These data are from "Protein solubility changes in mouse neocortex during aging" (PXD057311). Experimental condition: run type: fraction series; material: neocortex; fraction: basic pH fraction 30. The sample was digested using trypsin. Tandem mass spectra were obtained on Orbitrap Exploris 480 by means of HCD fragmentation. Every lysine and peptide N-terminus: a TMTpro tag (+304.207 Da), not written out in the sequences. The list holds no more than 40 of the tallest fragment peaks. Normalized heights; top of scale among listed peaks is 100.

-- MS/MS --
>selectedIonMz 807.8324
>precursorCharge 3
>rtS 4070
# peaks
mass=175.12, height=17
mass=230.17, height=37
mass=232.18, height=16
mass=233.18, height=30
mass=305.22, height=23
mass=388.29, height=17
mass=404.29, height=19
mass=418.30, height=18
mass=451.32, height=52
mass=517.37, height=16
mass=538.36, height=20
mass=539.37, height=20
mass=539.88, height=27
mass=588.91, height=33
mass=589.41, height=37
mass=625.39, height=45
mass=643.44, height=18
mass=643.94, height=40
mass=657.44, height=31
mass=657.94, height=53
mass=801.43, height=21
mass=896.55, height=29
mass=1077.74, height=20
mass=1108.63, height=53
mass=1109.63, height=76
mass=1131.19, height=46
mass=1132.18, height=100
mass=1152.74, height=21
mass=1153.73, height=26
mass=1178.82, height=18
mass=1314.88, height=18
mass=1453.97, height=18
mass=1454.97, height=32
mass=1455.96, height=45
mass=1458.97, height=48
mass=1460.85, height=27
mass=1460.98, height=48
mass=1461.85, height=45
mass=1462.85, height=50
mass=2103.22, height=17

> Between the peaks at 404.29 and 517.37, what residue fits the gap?
The interval measures 113.08 and matches leucine or isoleucine (L/I), residue mass 113.08.

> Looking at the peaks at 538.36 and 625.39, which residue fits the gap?
Here the gap is 87.03, a match for serine (S) with its residue mass of 87.03.

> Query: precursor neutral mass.
2420.475 Da, obtained as 3 × (m/z − 1.00728).

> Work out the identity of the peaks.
{"y1": 451.32, "y2": 538.36, "y3": 625.39, "y6": 896.55, "y8": 1108.63, "b1": 404.29, "b2": 517.37, "b4": 1077.74, "b4^2+": 539.37, "b5^2+": 588.91, "b6^2+": 657.44, "cleaved tag": 305.22, "b5^2+ M+1": 589.41}

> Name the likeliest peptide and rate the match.
VLKQVHPDTGISSK [very high, 99%]

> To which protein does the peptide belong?
H2B.U histone 2 (H2bu2, Q9D2U9), residues 45 to 58 (other genes whose proteins hold it: 15).

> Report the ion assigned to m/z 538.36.
The peak at m/z 538.36 is assigned to y2, which represents the last 2 residues (SK), charge 1+.

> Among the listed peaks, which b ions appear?
b1, b2, b4, b5 and b6.

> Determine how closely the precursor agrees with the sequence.
The theoretical m/z is 807.8264, which gives an error of +7.5 ppm.